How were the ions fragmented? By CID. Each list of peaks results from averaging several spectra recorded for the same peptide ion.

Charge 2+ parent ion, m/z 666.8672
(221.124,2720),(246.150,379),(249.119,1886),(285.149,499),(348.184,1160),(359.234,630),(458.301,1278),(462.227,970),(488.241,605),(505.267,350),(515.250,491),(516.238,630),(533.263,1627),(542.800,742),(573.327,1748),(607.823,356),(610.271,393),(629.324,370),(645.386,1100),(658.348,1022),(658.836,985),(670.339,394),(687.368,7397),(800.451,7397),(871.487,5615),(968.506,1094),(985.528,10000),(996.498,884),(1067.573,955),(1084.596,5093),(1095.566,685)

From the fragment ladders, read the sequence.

Precursor (2+) at m/z 666.8672: neutral mass 1331.720 Da.

The y-ion series, read from the C-terminus, with a start of 19.018 (water plus a proton):
y2 246.150: +227.132 = a gap that fits A + R, or L/I + N, or Q + V (order open)
y3 359.234: +113.084 = L/I
y4 458.301: +99.067 = V
y5 573.327: +115.026 = D
y6 687.368: +114.041 = N
y7 800.451: +113.083 = L/I
y8 871.487: +71.036 = A
y9 985.528: +114.041 = N
y10 1084.596: +99.068 = V
Interval from the last y ion to the full peptide (MH+): 248.13 = a gap that fits F + T (order open)

Beginning at a proton (1.007), read the b ions from the N-terminus:
b2 249.119: +248.112 = a gap that fits F + T (order open)
b3 348.184: +99.065 = V
b4 462.227: +114.043 = N
b5 533.263: +71.036 = A

That gives <gap 248.112>VNALNDVL<gap 227.132>; these steps do not settle the rest. L stands for leucine or isoleucine, which have the same mass.

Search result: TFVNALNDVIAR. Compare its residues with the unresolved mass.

- TF: calculated 248.116, observed 248.112
- AR: calculated 227.138, observed 227.132
Peptide mass: 1331.720 Da (calculated).

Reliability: 99%
Assigned peaks: y2 at 246.150 | y3 at 359.234 | y4 at 458.301 | y5 at 573.327 | y6 at 687.368 | y7 at 800.451 | y8 at 871.487 | y9 at 985.528 | y10 at 1084.596 | y10²⁺ at 542.800 | b2 at 249.119 | b3 at 348.184 | b4 at 462.227 | b5 at 533.263 | y6-NH3 at 670.339 | y9-NH3 at 968.506 | y10-NH3 at 1067.573 | y11-NH3²⁺ at 607.823 | b5-H2O at 515.250 | b5-NH3 at 516.238 | b6-NH3 at 629.324 | a2 at 221.124 | a5 at 505.267 | precursor-NH3²⁺ at 658.348 | internal VNA at 285.149